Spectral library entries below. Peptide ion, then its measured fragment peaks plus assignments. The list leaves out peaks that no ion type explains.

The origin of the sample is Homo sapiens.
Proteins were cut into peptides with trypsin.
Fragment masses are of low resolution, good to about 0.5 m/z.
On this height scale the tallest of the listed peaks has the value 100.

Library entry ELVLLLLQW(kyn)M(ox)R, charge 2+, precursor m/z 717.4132
322.28 20 y2
342.33 6 b3
437.22 7 b4-H2O
455.22 8 b4
494.20 26 y3-H2O
512.33 65 y3
546.82 4 y8++
550.48 11 b5-H2O
568.45 32 b5
596.46 8 y9++
622.20 6 y4-H2O
640.28 100 y4
681.24 46 b6
708.38 14 precursor-H2O++
735.28 11 y5-H2O
753.38 68 y5
766.55 4 a7
776.68 11 b7-H2O
794.42 76 b7
866.60 43 y6
922.45 42 b8
962.52 4 y7-NH3
979.60 23 y7
1092.60 18 y8
1112.42 14 b9
1113.50 1 b9 13C
1259.77 6 b10
Probability correct: 90%